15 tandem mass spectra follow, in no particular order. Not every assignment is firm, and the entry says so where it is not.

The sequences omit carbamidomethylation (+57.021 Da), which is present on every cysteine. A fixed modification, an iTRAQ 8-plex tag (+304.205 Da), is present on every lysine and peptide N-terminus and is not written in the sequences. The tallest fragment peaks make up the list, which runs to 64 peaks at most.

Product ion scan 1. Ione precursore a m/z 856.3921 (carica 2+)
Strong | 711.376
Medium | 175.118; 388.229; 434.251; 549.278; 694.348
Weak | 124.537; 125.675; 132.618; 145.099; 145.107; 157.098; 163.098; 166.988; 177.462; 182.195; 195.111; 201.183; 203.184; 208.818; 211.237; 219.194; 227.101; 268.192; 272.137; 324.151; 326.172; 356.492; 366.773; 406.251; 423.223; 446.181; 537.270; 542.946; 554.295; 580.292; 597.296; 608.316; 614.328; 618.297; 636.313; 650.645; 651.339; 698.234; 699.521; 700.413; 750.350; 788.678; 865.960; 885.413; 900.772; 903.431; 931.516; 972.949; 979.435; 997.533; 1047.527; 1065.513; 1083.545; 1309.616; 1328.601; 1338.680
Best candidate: EDSPST[Phospho]PPEVNR - 0.65; or EDSPS[Phospho]TPPEVNR - 0.30
The site of the modification is ambiguous.
Peak identities, taking the likeliest candidate: 175.118 [y1] | 195.111 [PP internal] | 227.101 [PE internal] | 272.137 [y2-NH3] | 324.151 [PPE internal] | 326.172 [PEV internal] | 388.229 [y3] | 406.251 [a1] | 423.223 [PPEV internal] | 434.251 [b1] | 537.270 [PPEVN internal] | 549.278 [b2] | 597.296 [y5-NH3] | 608.316 [a3] | 614.328 [y5] | 618.297 [b3-H2O] | 636.313 [b3] | 694.348 [y6-NH3] | 711.376 [y6] | 903.431 [b6-H3PO4] | 979.435 [y8] | 1065.513 [y10-H3PO4]

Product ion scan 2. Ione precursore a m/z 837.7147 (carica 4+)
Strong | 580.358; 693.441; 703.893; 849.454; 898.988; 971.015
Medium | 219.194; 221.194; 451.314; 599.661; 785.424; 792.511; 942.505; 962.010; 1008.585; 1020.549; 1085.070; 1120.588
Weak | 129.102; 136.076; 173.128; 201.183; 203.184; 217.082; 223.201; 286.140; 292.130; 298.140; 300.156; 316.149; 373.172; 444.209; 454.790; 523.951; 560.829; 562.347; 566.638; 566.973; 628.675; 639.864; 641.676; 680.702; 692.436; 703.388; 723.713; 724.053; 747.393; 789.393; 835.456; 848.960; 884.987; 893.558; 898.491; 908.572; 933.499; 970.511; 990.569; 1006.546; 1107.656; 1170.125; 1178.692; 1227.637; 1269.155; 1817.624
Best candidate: GGGKPDSAQYQVSGVEAVDTVLEK via the M+1 peak - 0.99
PTMs: only the fixed ones; Chemical formula: C125[13C]21H240N37[15N]3O48; Calculated monoisotopic mass: 3345.8184 Da; Share of listed intensity explained: 79%; Stretches of unproven order: G1-K4, P5-D6, S7-A8
Peak identities: 136.076 [immonium Y] | 217.082 [DT internal] | 286.140 [GVE internal] | 292.130 [QY internal] | 298.140 [VDT-H2O internal] | 300.156 [VEA internal] | 316.149 [VDT internal] | 373.172 [SGVE internal] | 451.314 [y1] | 454.790 [b4++] | 560.829 [b6++] | 562.347 [y2-H2O] | 580.358 [y2] | 639.864 [b8++] | 693.441 [y3] | 703.893 [b9++] | 785.424 [b10++] | 792.511 [y4] | 849.454 [b11++] | 893.558 [y5] | 898.988 [b12++] | 908.572 [b4] | 933.499 [b13-H2O++] | 942.505 [b13++] | 962.010 [b14-H2O++] | 971.015 [b14++] | 990.569 [y6-H2O] | 1008.585 [y6] | 1020.549 [b15++] | 1085.070 [b16++] | 1107.656 [y7] | 1120.588 [b17++] | 1170.125 [b18++] | 1178.692 [y8] | 1227.637 [b19++] | 1269.155 [b20-H2O++]

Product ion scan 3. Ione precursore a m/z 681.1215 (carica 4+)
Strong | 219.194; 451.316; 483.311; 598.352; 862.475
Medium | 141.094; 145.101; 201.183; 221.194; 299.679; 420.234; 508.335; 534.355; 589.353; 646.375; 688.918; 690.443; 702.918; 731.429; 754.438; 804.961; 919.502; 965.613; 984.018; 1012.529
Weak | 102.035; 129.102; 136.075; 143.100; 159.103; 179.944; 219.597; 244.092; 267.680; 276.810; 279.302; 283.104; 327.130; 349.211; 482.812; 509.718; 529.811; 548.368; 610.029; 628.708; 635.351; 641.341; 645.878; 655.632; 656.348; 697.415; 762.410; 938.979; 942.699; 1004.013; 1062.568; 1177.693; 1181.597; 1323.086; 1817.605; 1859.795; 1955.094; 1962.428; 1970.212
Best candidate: DLKPDNIGFDNEGVM[Oxidation]K via the M+1 peak - 0.99
PTMs: oxidation on M15; Chemical formula: C98[13C]21H194N29[15N]3O37S; Calculated monoisotopic mass: 2719.4619 Da; Share of listed intensity explained: 61%; Stretches of unproven order: L2-K3, P4-D5
Peak identities: 244.092 [NE internal] | 267.680 [y2-CH4SO++] | 299.679 [y2++] | 327.130 [PDN internal] | 349.211 [y3++] | 420.234 [b1] | 451.316 [y1] | 483.311 [b3++] | 534.355 [y2-CH4SO] | 589.353 [b5++] | 598.352 [y2] | 646.375 [b6++] | 690.443 [y4-CH4SO] | 697.415 [y3] | 702.918 [b7++] | 731.429 [b8++] | 754.438 [y4] | 804.961 [b9++] | 862.475 [b10++] | 919.502 [b11++] | 965.613 [b3] | 984.018 [b12++] | 1004.013 [b13-NH3++] | 1012.529 [b13++] | 1177.693 [b5]

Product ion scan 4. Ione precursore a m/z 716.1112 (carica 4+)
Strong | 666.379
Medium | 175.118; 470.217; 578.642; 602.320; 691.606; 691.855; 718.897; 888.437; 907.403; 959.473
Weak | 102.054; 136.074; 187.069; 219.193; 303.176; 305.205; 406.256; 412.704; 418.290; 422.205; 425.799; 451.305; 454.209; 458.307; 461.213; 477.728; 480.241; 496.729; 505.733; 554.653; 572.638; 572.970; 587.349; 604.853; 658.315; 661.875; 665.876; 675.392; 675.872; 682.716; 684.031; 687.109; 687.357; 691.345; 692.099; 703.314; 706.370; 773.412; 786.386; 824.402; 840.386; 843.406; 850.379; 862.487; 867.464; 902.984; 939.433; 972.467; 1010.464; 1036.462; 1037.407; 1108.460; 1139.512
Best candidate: LKGEGDGGNLS[Phospho]DAAN[Deamidated]GEEAVLR - 0.90
PTMs: phosphorylation on S11 and deamidation on N15; Chemical formula: C102[13C]14H194N33[15N]2O46P; Calculated monoisotopic mass: 2860.4065 Da; Mass error: +3.2 ppm; Share of listed intensity explained: 31%; Stretches of unproven order: G3-D6, L10-A13, G16-E17, A19-L21
Peak identities: 102.054 [immonium E] | 175.118 [y1] | 418.290 [b1] | 425.799 [b2++] | 458.307 [y4] | 480.241 [y9++] | 587.349 [y5] | 604.853 [b6++] | 661.875 [b8++] | 691.606 [precursor-H3PO4++++] | 691.855 [precursor-H3PO4++++ M+1] | 692.099 [precursor-H3PO4++++ M+2] | 718.897 [b9++] | 773.412 [y7] | 867.464 [b12-H3PO4++] | 888.437 [y8] | 902.984 [b13-H3PO4++] | 959.473 [y9]

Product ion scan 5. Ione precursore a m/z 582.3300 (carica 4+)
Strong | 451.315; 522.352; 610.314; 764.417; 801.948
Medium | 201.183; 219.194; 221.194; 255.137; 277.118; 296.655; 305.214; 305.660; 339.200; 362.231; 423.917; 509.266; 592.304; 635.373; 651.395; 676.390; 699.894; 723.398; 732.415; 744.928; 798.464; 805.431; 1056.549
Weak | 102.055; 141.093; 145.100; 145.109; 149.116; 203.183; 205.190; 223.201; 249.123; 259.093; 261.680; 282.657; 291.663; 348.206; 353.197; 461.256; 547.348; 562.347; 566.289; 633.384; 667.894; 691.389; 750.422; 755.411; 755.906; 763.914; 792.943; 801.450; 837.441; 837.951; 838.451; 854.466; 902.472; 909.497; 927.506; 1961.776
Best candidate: GM[Oxidation]TLNKEEFEAK via the M+1 peak - 0.99
PTMs: oxidation on M2; Chemical formula: C81[13C]21H169N24[15N]3O31S; Calculated monoisotopic mass: 2324.2814 Da; Share of listed intensity explained: 70%; Stretches of unproven order: none
Peak identities: 102.055 [immonium E] | 249.123 [EF-CO internal] | 259.093 [EE internal] | 261.680 [y2++] | 277.118 [EF internal] | 305.214 [intact tag] | 362.231 [b1] | 451.315 [y1] | 509.266 [b2] | 522.352 [y2] | 547.348 [NK internal] | 562.347 [KE internal] | 592.304 [b3-H2O] | 610.314 [b3] | 633.384 [y3-H2O] | 635.373 [b6++] | 651.395 [y3] | 676.390 [NKE internal] | 691.389 [KEE internal] | 699.894 [b7++] | 723.398 [b4] | 744.928 [y7++] | 755.411 [b8-H2O++] | 755.906 [b8-NH3++] | 764.417 [b8++] | 792.943 [y8-H2O++] | 798.464 [y4] | 801.948 [y8++] | 805.431 [NKEE internal] | 837.441 [b5] | 837.951 [b9++] | 838.451 [KEEF internal] | 902.472 [b10++] | 909.497 [y5-H2O] | 927.506 [y5] | 1056.549 [y6]

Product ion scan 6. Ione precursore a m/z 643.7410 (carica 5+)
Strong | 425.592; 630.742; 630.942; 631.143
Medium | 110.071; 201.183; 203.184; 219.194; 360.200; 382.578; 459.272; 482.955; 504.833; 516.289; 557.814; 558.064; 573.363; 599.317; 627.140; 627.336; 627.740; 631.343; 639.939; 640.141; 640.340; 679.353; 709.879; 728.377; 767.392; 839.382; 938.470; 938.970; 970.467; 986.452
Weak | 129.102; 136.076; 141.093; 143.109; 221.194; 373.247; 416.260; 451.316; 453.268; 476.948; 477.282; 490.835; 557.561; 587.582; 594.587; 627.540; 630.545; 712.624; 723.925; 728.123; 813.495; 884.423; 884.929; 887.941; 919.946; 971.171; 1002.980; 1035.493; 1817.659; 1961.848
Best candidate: LTGKHETASM[Oxidation]DKFCYGVANR via the M+1 peak - 0.99
PTMs: oxidation on M10; Chemical formula: C118[13C]21H225N38[15N]3O41S2; Calculated monoisotopic mass: 3212.6839 Da; Share of listed intensity explained: 66%; Stretches of unproven order: L1-K4, S9-M10, A18-R20
Peak identities: 110.071 [immonium H] | 136.076 [immonium Y] | 360.200 [y3] | 382.578 [b5+++] | 425.592 [b6+++] | 459.272 [y4] | 482.955 [b8+++] | 504.833 [b4++] | 516.289 [y5] | 573.363 [b5++] | 599.317 [b11+++] | 630.742 [precursor-CH4SO^5] | 630.942 [precursor-CH4SO^5 M+1] | 631.143 [precursor-CH4SO^5 M+2] | 631.343 [precursor-CH4SO^5 M+3] | 639.939 [precursor-H2O^5] | 640.141 [precursor-NH3^5] | 640.340 [precursor-NH3^5 M+1] | 679.353 [y6] | 709.879 [y9++] | 723.925 [b8++] | 767.392 [y10++] | 839.382 [y7] | 884.423 [y12++] | 884.929 [y12++ M+1] | 887.941 [y13-CH4SO++] | 919.946 [y13++] | 938.470 [y14-CH4SO++] | 938.970 [y14-CH4SO++ M+1] | 970.467 [y14++] | 986.452 [y8]

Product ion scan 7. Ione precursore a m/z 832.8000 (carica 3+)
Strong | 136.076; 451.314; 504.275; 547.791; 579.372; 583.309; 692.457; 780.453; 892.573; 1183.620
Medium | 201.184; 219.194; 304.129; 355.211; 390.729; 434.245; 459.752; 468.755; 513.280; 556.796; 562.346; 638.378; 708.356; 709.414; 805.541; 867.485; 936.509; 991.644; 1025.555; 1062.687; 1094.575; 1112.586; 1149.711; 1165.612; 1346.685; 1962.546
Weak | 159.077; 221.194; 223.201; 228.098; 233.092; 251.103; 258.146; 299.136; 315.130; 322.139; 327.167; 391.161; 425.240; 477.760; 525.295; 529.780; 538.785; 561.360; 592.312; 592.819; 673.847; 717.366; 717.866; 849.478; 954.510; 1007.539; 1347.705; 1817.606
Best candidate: GYLAASSASAYSAVSLLQK via the M+1 peak - 0.99
PTMs: only the fixed ones; Chemical formula: C98[13C]14H183N27[15N]2O34; Calculated monoisotopic mass: 2494.3893 Da; Share of listed intensity explained: 59%; Stretches of unproven order: G1-Y2
Peak identities: 136.076 [immonium Y] | 159.077 [AS internal] | 233.092 [YS-H2O internal] | 251.103 [YS internal] | 258.146 [SAV internal] | 304.129 [SAY-H2O internal] | 322.139 [SAY internal] | 451.314 [y1] | 525.295 [b2] | 561.360 [y2-H2O] | 562.346 [y2-NH3] | 579.372 [y2] | 638.378 [b3] | 692.457 [y3] | 709.414 [b4] | 780.453 [b5] | 805.541 [y4] | 849.478 [b6-H2O] | 867.485 [b6] | 892.573 [y5] | 936.509 [b7-H2O] | 954.510 [b7] | 991.644 [y6] | 1007.539 [b8-H2O] | 1025.555 [b8] | 1062.687 [y7] | 1094.575 [b9-H2O] | 1112.586 [b9] | 1149.711 [y8] | 1165.612 [b10-H2O] | 1183.620 [b10] | 1346.685 [b11] | 1347.705 [b11 M+1]

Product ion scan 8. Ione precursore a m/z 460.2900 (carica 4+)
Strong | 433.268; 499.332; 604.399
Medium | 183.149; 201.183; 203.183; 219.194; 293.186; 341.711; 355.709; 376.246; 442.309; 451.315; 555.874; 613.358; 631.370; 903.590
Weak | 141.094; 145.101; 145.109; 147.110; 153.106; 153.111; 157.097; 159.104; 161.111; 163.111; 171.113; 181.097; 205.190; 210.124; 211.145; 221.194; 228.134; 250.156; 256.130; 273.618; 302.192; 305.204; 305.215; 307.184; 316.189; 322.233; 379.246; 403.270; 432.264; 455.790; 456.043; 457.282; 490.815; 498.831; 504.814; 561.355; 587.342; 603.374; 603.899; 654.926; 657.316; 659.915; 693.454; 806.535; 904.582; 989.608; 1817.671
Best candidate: AGPTPLNKK - 0.90
PTMs: only the fixed ones; Chemical formula: C62[13C]21H144N21[15N]3O21; Calculated monoisotopic mass: 1837.1553 Da; Mass error: -13.3 ppm; Share of listed intensity explained: 56%; Stretches of unproven order: none
Peak identities: 183.149 [PL-CO internal] | 211.145 [PL internal] | 228.134 [LN internal] | 256.130 [GPT internal] | 305.215 [intact tag] | 376.246 [b1] | 403.270 [y5+++] | 433.268 [b2] | 442.309 [y2++] | 451.315 [y1] | 455.790 [precursor-H2O++++] | 456.043 [precursor-NH3++++] | 490.815 [y3-NH3++] | 499.332 [y3++] | 555.874 [y4++] | 603.374 [a4] | 604.399 [y5++] | 613.358 [b4-H2O] | 631.370 [b4] | 654.926 [y6++]

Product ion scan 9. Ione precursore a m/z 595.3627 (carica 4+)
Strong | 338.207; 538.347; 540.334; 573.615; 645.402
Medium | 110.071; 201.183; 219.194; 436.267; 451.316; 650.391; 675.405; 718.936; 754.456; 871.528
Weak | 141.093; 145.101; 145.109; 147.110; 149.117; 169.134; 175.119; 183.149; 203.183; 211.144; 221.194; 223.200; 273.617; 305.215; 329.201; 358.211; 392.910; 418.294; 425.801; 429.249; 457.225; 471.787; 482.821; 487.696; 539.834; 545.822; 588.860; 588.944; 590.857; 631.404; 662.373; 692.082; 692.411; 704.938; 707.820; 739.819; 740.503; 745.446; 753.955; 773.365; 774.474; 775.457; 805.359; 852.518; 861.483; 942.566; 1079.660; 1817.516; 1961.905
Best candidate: IKNDPLFAPVHSK - 0.99
PTMs: only the fixed ones; Chemical formula: C89[13C]21H180N27[15N]3O27; Calculated monoisotopic mass: 2377.4250 Da; Mass error: -1.4 ppm; Share of listed intensity explained: 62%; Stretches of unproven order: none
Peak identities: 110.071 [immonium H] | 183.149 [PL-CO internal] | 211.144 [PL internal] | 305.215 [intact tag] | 329.201 [y3-H2O++] | 338.207 [y3++] | 358.211 [PLF internal] | 418.294 [b1] | 425.801 [b2++] | 429.249 [PLFA internal] | 436.267 [y5++] | 451.316 [y1] | 471.787 [y6++] | 482.821 [b3++] | 538.347 [y2] | 540.334 [b4++] | 588.860 [b5++] | 590.857 [precursor-H2O++++] | 645.402 [b6++] | 650.391 [y9++] | 662.373 [KND internal] | 675.405 [y3] | 718.936 [b7++] | 745.446 [b8-H2O++] | 754.456 [b8++] | 774.474 [y4] | 852.518 [b10++] | 871.528 [y5] | 942.566 [y6] | 1079.660 [b4]

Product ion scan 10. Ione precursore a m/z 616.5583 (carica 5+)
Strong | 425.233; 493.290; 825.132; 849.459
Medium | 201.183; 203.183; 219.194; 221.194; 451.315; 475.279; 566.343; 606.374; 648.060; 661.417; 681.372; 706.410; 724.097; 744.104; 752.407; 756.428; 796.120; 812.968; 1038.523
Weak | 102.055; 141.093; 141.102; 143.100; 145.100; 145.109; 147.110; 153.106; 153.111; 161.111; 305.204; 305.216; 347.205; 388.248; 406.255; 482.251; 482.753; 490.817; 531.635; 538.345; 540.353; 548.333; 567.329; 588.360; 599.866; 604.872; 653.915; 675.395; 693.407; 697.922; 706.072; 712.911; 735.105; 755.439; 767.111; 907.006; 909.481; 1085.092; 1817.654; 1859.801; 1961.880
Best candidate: TSISSEEVKDKIPADDK - 0.99
PTMs: only the fixed ones; Chemical formula: C106[13C]28H228N32[15N]4O44; Calculated monoisotopic mass: 3077.7531 Da; Mass error: +0.7 ppm; Share of listed intensity explained: 63%; Stretches of unproven order: none
Peak identities: 102.055 [immonium E] | 305.216 [intact tag] | 406.255 [b1] | 425.233 [y5++] | 451.315 [y1] | 475.279 [b2-H2O] | 493.290 [b2] | 548.333 [y2-H2O] | 566.343 [y2] | 588.360 [b3-H2O] | 606.374 [b3] | 648.060 [y9+++] | 661.417 [EVK internal] | 675.395 [b4-H2O] | 681.372 [y3] | 693.407 [b4] | 697.922 [y7++] | 706.410 [b11+++] | 724.097 [y11+++] | 744.104 [b12+++] | 752.407 [y4] | 755.439 [y8++] | 767.111 [y12+++] | 796.120 [y13+++] | 825.132 [y14+++] | 849.459 [y5] | 909.481 [b6] | 1038.523 [b7]

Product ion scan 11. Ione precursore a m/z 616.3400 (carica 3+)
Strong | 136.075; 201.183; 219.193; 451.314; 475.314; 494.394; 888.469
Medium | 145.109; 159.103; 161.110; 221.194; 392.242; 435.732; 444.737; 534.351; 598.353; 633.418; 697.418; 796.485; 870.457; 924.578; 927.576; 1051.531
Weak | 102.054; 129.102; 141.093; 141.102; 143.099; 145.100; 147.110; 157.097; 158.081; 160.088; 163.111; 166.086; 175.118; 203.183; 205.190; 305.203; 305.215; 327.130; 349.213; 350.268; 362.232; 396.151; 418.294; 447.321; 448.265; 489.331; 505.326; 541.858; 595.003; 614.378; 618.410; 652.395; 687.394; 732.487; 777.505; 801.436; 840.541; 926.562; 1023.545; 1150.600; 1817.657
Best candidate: GLPDNSYVVM[Oxidation]K - 0.99
PTMs: oxidation on M10; Chemical formula: C68[13C]14H135N19[15N]2O24S; Calculated monoisotopic mass: 1846.0120 Da; Mass error: -7.5 ppm; Share of listed intensity explained: 46%; Stretches of unproven order: P3-D4
Peak identities: 136.075 [immonium Y] | 305.215 [intact tag] | 327.130 [PDN internal] | 349.213 [y3++] | 362.232 [b1] | 447.321 [a2] | 451.314 [y1] | 475.314 [b2] | 534.351 [y2-CH4SO] | 595.003 [precursor-CH4SO+++] | 598.353 [y2] | 633.418 [y3-CH4SO] | 687.394 [b4] | 697.418 [y3] | 732.487 [y4-CH4SO] | 796.485 [y4] | 801.436 [b5] | 870.457 [b6-H2O] | 888.469 [b6] | 1023.545 [a7] | 1051.531 [b7] | 1150.600 [b8]

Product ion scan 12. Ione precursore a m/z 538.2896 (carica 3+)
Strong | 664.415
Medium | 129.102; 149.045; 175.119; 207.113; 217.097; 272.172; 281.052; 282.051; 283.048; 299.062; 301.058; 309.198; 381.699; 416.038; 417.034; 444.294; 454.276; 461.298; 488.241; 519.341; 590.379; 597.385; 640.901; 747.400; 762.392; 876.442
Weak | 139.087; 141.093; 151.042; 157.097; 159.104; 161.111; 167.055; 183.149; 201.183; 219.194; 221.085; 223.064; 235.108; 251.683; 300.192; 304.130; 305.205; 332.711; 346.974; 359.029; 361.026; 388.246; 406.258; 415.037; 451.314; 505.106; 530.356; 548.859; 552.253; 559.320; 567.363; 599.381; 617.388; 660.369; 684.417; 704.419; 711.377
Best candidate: no confident match

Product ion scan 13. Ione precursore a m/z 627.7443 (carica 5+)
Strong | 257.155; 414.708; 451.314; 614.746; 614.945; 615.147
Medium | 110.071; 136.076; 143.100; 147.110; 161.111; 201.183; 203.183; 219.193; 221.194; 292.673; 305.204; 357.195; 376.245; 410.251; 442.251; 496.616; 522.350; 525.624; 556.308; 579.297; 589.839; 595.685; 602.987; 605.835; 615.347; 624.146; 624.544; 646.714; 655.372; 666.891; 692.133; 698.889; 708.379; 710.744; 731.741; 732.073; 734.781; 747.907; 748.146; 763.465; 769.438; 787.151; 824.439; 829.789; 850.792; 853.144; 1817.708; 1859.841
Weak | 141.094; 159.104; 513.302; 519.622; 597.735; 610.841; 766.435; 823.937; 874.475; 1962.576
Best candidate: AHAEDINKSYSVVLDEM[Oxidation]KR via the M+1 peak - 0.65; or AHAEDIN[Deamidated]KSYSVVLDEM[Oxidation]KR - 0.30
The extra dalton could be deamidation or an isotope peak.
Peak identities, taking the likeliest candidate: 110.071 [immonium H] | 136.076 [immonium Y] | 257.155 [b2++] | 292.673 [b3++] | 357.195 [b4++] | 376.245 [b1] | 410.251 [y4-CH4SO++] | 414.708 [b5++] | 442.251 [y4++] | 496.616 [b8+++] | 513.302 [b2] | 525.624 [b9+++] | 556.308 [y6++] | 605.835 [y7++] | 614.746 [precursor-CH4SO^5] | 614.945 [precursor-CH4SO^5 M+1] | 615.147 [precursor-CH4SO^5 M+2] | 615.347 [precursor-CH4SO^5 M+3] | 624.146 [precursor-NH3^5] | 655.372 [y8++] | 666.891 [y9-CH4SO++] | 698.889 [y9++] | 731.741 [y13+++] | 732.073 [y13+++ M+1] | 769.438 [y14+++] | 823.937 [y11++] | 824.439 [y11++ M+1] | 850.792 [y16+++] | 874.475 [y17+++]

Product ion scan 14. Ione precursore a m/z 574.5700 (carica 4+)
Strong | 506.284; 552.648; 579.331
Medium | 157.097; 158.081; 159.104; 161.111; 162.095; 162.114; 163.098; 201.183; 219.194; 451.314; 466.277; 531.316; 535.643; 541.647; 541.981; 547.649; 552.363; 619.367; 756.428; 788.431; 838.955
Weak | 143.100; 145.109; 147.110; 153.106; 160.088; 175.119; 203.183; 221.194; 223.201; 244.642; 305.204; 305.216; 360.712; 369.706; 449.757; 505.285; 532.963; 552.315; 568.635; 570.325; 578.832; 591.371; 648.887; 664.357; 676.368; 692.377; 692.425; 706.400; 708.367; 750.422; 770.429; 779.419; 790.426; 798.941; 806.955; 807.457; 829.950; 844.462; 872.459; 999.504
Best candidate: SNITGSKDQGM[Oxidation]TK - 0.99
PTMs: oxidation on M11; Chemical formula: C75[13C]21H167N26[15N]3O32S; Calculated monoisotopic mass: 2294.2668 Da; Mass error: -6.9 ppm; Share of listed intensity explained: 32%; Stretches of unproven order: S1-N2, G5-K7
Peak identities: 305.216 [intact tag] | 369.706 [y4-H2O++] | 451.314 [y1] | 506.284 [b2] | 552.363 [y2] | 591.371 [a3] | 619.367 [b3] | 648.887 [b7++] | 692.377 [GSKD internal] | 692.425 [y4-CH4SO] | 706.400 [b8++] | 756.428 [y9-CH4SO++] | 770.429 [b9++] | 779.419 [y9-H2O++] | 788.431 [y9++] | 790.426 [b10-NH3++] | 798.941 [b10++] | 806.955 [y10-CH4SO++] | 807.457 [y10-CH4SO++ M+1] | 829.950 [y10-H2O++] | 838.955 [y10++] | 872.459 [b11++] | 999.504 [y6]

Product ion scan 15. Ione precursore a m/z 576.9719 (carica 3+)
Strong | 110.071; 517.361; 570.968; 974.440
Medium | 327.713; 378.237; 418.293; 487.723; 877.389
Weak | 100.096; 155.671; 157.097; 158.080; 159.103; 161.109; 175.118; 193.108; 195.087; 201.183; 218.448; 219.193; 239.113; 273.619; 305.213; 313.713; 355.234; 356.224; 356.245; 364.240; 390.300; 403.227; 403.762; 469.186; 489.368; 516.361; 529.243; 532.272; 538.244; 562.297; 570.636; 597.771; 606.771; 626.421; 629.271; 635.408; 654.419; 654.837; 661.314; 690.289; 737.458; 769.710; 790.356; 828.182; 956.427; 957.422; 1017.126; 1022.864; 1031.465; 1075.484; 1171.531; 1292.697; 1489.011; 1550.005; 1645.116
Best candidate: LVHTPSEEEVER - 0.99
PTMs: only the fixed ones; Chemical formula: C67[13C]7H121N20[15N]O26; Calculated monoisotopic mass: 1727.8997 Da; Mass error: -3.4 ppm; Share of listed intensity explained: 83%; Stretches of unproven order: V10-E11
Peak identities: 110.071 [immonium H] | 175.118 [y1] | 193.108 [y3-H2O++] | 239.113 [HT internal] | 305.213 [intact tag] | 327.713 [b3++] | 378.237 [b4++] | 390.300 [a1] | 403.227 [y3] | 418.293 [b1] | 487.723 [y8++] | 489.368 [a2] | 517.361 [b2] | 529.243 [y9-H2O++] | 532.272 [y4] | 538.244 [y9++] | 570.968 [precursor-H2O+++] | 597.771 [y10-H2O++] | 606.771 [y10++] | 626.421 [a3] | 654.419 [b3] | 654.837 [b9-H2O++] | 661.314 [y5] | 737.458 [b4-H2O] | 790.356 [y6] | 877.389 [y7] | 956.427 [y8-H2O] | 957.422 [y8-NH3] | 974.440 [y8] | 1075.484 [y9]

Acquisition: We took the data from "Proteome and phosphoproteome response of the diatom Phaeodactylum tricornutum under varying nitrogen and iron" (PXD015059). The sample was taken from Phaeodactylum tricornutum. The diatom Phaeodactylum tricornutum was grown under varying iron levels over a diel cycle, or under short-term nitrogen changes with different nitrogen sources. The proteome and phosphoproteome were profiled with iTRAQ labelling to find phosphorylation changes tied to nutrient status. Which instrument? LTQ Orbitrap Velos.